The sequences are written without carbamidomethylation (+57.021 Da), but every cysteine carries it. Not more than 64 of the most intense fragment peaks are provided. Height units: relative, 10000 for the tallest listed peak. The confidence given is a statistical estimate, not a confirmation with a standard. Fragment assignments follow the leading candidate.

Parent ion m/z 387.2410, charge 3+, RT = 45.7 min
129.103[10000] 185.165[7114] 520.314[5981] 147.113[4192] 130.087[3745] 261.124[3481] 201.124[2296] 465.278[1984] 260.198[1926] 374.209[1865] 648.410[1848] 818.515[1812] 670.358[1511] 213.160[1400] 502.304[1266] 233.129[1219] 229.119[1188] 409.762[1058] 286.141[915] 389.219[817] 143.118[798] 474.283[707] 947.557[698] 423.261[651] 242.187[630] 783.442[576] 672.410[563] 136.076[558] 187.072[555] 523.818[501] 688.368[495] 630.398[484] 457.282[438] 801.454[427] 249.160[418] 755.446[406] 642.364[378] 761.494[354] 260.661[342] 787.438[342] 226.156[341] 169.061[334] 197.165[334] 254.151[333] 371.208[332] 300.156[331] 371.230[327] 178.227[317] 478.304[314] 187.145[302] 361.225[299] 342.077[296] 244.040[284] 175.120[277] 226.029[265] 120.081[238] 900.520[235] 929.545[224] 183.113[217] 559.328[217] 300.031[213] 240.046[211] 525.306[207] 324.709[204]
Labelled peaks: 147.113 (y(1) +K), 260.198 (y(2) +I), 423.261 (y(3) +Y), 520.314 (y(4) +P), 260.661 (y(4) 2+), 648.410 (y(5) +K), 324.709 (y(5) 2+), 761.494 (y(6) +I), 818.515 (y(7) +G), 409.762 (y(7) 2+), 947.557 (y(8) +E), 474.283 (y(8) 2+), 523.818 (y(9) 2+ +V), 213.160 (b(2) +LV), 900.520 (b(8)), 129.103 (y(1)-H2O), 130.087 (y(1)-NH3), 242.187 (y(2)-H2O), 502.304 (y(4)-H2O), 929.545 (y(8)-H2O), 465.278 (y(8)-H2O 2+), 185.165 (a(2)), 169.061 (internal EG-H2O), 187.072 (internal EG), 201.124 (internal VE-CO), 226.156 (internal KP), 229.119 (internal VE), 233.129 (internal PY-CO), 261.124 (internal PY), 286.141 (internal VEG), 300.156 (internal EGI), 374.209 (internal PYI), 389.219 (internal KPY), 136.076 (immonium Y)
Call: LVEGIKPYIK
Reliability: 0.99
Mods: none; Mass error: -0.1 ppm; Explained intensity: 84%; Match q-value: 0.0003; Protein's organism: Plasmodium berghei

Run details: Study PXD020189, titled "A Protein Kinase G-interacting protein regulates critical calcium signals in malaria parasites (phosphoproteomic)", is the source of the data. The sample analysed here came from Plasmodium berghei ANKA. The study examines how the cGMP-dependent protein kinase PKG controls calcium signals in malaria parasites through its partner protein ICM1. Phosphoproteomic analysis in Plasmodium berghei gametocytes maps a densely phosphorylated ICM1 region whose phosphorylation depends on PKG activity. The sample: strain: ANKA. The proteins were cleaved with trypsin. Acquisition instrument: Orbitrap Fusion Lumos.